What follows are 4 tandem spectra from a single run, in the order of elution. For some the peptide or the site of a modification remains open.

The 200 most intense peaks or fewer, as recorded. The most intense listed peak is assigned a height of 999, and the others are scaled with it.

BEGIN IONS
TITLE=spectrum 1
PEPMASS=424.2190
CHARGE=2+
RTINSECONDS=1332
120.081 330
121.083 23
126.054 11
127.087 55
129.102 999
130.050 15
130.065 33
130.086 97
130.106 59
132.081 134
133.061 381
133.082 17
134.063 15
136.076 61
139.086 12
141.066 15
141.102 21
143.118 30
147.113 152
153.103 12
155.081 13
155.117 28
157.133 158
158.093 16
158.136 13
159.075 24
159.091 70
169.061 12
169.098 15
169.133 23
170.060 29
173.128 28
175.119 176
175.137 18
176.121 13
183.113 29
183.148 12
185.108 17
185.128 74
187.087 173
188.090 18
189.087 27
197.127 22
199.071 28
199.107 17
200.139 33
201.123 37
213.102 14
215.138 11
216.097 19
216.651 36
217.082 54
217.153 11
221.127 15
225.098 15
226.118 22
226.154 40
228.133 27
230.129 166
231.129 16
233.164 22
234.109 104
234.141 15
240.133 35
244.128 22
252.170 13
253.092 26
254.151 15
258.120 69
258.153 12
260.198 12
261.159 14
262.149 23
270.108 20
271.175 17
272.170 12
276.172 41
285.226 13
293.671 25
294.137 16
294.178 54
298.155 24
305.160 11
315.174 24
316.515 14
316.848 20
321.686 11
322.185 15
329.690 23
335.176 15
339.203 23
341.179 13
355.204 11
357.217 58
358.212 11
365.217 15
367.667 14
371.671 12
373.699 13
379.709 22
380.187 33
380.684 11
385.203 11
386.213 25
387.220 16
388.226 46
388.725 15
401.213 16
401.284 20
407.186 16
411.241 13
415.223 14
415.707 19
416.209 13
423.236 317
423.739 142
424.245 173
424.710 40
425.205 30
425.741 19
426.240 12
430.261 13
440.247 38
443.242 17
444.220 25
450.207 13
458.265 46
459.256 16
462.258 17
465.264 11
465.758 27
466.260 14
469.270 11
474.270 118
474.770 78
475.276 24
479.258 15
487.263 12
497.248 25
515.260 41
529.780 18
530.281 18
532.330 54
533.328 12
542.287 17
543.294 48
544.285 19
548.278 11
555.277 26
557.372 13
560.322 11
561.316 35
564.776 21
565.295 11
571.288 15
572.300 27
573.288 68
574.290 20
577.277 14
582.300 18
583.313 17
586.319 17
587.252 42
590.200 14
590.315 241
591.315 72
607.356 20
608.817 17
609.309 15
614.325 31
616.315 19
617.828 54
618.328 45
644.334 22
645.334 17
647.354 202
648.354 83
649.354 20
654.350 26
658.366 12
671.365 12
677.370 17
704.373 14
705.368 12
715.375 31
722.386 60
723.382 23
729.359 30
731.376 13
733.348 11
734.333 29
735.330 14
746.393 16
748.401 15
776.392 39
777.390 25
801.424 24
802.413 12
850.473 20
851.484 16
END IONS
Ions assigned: y1 +N at 133.061; y2 +T at 234.109; y5 +KEV at 590.315; y6 +W at 776.392; b2 +AW at 258.120; b3 +K at 386.213; b4 +E at 515.260; b5 +V at 614.325; b6 +T at 715.375; y2-H2O at 216.097; y2-NH3 at 217.082; y5-H2O at 572.300; y5-NH3 at 573.288; y6-NH3 2+ at 380.187; b4-H2O at 497.248; a2 at 230.129; a4 at 487.263; precursor-NH3 2+ at 415.707; internal WKE at 444.220; internal WKEV at 543.294; imm. W at 159.091; y1 isotope at 134.063; y6-NH3 2+ isotope at 380.684; precursor-NH3 2+ isotope at 416.209; y5-NH3 isotope at 574.290; y5 isotope at 591.315; y6 isotope at 777.390
Putative peptide: AWKEVTN
Est. probability: 98%
Monoisotopic mass: 846.4236 Da; Cleavages seen: 6 of 6; Neutral mass: 846.423 Da; Specificity: one end was not made by the enzyme; Stretches of unproven order: none

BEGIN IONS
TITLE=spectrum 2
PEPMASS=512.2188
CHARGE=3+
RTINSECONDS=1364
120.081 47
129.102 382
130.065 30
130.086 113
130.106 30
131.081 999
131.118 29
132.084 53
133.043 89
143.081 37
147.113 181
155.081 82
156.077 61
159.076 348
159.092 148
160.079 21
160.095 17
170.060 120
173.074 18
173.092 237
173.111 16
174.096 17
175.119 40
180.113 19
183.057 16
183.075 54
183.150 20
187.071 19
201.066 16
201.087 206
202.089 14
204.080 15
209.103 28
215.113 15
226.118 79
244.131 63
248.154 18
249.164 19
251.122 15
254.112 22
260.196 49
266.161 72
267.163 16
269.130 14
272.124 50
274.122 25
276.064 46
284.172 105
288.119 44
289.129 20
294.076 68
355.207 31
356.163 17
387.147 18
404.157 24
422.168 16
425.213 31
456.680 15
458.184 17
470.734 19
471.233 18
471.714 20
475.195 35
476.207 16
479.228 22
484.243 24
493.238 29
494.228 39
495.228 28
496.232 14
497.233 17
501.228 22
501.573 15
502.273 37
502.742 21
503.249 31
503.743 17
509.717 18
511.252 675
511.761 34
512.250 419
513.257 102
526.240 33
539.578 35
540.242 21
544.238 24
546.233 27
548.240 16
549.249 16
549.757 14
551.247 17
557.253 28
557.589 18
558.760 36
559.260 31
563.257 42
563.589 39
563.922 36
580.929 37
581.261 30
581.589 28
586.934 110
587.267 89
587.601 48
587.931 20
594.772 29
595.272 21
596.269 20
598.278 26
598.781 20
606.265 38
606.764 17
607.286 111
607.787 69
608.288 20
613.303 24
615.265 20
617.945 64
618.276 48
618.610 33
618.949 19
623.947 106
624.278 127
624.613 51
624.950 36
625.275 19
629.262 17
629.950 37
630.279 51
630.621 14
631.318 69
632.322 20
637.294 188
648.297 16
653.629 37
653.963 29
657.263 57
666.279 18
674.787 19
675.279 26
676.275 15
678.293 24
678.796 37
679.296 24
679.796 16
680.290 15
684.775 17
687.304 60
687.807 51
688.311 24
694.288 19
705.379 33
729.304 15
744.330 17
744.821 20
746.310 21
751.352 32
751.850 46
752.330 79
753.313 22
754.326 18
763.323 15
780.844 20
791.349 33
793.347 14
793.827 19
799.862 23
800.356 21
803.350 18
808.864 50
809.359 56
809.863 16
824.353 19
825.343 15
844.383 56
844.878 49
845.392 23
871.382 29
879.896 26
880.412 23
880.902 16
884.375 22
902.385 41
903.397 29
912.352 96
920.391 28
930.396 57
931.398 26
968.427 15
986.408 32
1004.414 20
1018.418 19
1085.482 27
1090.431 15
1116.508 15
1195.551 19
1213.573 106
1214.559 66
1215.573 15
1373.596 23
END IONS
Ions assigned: y2 +C(+57.02)D at 294.076; y3 +K at 422.168; y6 +ETT at 753.313; y7 +A at 824.353; y9 +GH at 1018.418; y9 2+ at 509.717; y11 2+ +AV at 594.772; y12 2+ +C(+57.02) at 674.787; b10 2+ at 557.253; y2-H2O at 276.064; y3-H2O at 404.157; y5-H2O at 606.265; y12-NH3 2+ at 666.279; b10-H2O 2+ at 548.240; imm. C(cam) at 133.043; imm. W at 159.092; imm. W isotope at 160.095; y11 2+ isotope at 595.272
Putative peptide: WC(+57.02)AVGHAETTKC(+57.02)D
Est. probability: 40%
Neutral mass: 1533.635 Da

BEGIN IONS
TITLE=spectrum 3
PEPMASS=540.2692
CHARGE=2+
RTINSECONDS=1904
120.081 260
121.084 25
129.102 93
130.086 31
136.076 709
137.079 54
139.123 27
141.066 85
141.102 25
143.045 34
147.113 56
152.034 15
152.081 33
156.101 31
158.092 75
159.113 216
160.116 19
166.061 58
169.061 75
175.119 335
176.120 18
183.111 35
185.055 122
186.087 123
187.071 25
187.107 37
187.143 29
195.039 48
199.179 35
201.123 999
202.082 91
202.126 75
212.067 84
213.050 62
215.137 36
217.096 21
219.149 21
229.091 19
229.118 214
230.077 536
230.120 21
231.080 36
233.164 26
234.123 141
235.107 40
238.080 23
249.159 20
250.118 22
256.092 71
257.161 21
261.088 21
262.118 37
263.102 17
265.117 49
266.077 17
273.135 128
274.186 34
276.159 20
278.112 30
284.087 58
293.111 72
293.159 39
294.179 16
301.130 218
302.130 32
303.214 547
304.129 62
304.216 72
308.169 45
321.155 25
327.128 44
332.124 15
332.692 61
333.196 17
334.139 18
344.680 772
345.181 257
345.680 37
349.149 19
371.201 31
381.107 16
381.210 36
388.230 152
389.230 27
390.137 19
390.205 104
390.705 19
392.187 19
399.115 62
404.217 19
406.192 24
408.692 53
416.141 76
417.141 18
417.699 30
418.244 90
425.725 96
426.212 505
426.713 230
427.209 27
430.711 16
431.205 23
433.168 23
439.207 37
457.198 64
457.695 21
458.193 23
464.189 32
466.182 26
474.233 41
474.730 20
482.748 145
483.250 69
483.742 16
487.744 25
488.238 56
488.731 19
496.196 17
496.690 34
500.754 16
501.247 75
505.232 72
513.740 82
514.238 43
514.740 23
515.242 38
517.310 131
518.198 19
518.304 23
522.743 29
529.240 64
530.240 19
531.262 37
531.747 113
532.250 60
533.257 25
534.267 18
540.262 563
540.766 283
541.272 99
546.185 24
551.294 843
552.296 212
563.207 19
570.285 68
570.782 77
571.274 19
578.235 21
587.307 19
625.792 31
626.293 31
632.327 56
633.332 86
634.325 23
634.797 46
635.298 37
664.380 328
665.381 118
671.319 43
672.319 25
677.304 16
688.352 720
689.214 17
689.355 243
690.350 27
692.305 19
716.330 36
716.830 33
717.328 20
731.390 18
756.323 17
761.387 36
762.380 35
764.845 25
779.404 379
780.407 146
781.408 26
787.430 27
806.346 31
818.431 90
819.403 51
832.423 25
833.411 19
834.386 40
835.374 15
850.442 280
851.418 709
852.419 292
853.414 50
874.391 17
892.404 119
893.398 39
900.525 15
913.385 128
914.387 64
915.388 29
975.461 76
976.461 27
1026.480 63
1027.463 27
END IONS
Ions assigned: y1 +R at 175.119; y2 +V at 274.186; y3 +N at 388.230; y4 +Y at 551.294; y5 +H at 688.352; y5 2+ at 344.680; y6 +Y at 851.418; y6 2+ at 426.212; y7 2+ +I at 482.748; b2 +DI at 229.118; b4 +YH at 529.240; b5 +Y at 692.305; b6 +N at 806.346; y1-NH3 at 158.092; y2-NH3 at 257.161; y3-NH3 at 371.201; y4-NH3 at 534.267; y5-NH3 at 671.319; y6-NH3 at 834.386; y6-NH3 2+ at 417.699; a2 at 201.123; a4 at 501.247; precursor-H2O 2+ at 531.262; internal YN-CO at 250.118; internal YH-CO at 273.135; internal YN at 278.112; internal YH at 301.130; internal HYNV at 514.238; internal YHYN at 578.235; imm. Y at 136.076; imm. Y isotope at 137.079; y1 isotope at 176.120; a2 isotope at 202.126; b2 isotope at 230.120; internal YH isotope at 302.130; y5 2+ isotope at 345.181; y5 2+ 2nd isotope at 345.680; y3 isotope at 389.230; y6 2+ isotope at 426.713; y7 2+ isotope at 483.250; b4 isotope at 530.240; y4 isotope at 552.296; y5-NH3 isotope at 672.319; y5 isotope at 689.355; y6 isotope at 852.419
Putative peptide: DIYHYNVR
Est. probability: 99%
Monoisotopic mass: 1078.5196 Da; Cleavages seen: 7 of 7; Neutral mass: 1078.524 Da; Specificity: one end was not made by the enzyme; Stretches of unproven order: none

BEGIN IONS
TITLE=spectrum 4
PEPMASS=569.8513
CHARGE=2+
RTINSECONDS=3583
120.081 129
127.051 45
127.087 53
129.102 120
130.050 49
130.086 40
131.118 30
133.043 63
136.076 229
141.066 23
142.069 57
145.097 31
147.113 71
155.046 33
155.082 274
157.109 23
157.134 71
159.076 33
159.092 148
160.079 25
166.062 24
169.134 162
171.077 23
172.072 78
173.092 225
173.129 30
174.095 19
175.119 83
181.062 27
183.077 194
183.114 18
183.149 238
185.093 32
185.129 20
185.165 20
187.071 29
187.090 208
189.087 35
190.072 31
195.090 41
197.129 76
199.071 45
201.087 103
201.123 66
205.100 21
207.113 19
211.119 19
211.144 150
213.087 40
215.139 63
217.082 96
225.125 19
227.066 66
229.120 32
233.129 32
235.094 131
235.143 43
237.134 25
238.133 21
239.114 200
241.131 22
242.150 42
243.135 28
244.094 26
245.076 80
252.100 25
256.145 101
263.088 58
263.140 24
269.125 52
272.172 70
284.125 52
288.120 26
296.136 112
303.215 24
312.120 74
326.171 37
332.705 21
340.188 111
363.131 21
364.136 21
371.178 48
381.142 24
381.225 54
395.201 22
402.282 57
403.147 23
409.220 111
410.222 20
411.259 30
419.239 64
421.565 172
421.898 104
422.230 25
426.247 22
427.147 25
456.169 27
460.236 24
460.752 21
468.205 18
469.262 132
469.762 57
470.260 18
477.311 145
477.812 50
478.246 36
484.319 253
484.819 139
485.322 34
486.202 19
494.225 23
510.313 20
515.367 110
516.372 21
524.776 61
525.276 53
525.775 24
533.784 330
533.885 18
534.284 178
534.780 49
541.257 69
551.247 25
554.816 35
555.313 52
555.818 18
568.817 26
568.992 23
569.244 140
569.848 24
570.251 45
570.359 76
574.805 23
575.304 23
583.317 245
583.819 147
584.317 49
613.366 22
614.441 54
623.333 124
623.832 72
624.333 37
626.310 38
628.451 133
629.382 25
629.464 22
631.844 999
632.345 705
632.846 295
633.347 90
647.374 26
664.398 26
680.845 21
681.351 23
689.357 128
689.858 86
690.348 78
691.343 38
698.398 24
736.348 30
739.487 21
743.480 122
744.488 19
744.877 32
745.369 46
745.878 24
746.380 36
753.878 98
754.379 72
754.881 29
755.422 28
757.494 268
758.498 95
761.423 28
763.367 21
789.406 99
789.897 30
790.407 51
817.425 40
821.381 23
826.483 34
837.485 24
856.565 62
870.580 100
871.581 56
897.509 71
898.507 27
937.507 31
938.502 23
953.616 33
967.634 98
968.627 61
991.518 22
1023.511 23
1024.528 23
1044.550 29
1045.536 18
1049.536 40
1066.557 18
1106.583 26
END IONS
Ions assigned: y1 +K at 147.113; y2 +R at 303.215; y3 +V at 402.282; y4 +I at 515.367; y5 +I at 628.451; y6 +E at 757.494; y7 +L at 870.580; y8 +P at 967.634; y8 2+ at 484.319; b2 +GN at 172.072; b3 +P at 269.125; y1-H2O at 129.102; y1-NH3 at 130.086; y6-H2O at 739.487; b2-NH3 at 155.046; b3-NH3 at 252.100; b5-NH3 at 494.225; a3 at 241.131; precursor 2+ at 569.848; y8 2+ isotope at 484.819; y8 2+ 2nd isotope at 485.322; y4 isotope at 516.372; y6 isotope at 758.498; y7 isotope at 871.581
Putative peptide: GNPLEIIVRK
Est. probability: 90%
Monoisotopic mass: 1137.6870 Da; Cleavages seen: 8 of 9; Neutral mass: 1137.688 Da; Specificity: one end was not made by the enzyme; Stretches of unproven order: G1-N2

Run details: The sample derives from Dicentrarchus labrax. The sample: material: blood serum. Protease for the digest: trypsin. Instrument of acquisition: Orbitrap Exploris 480.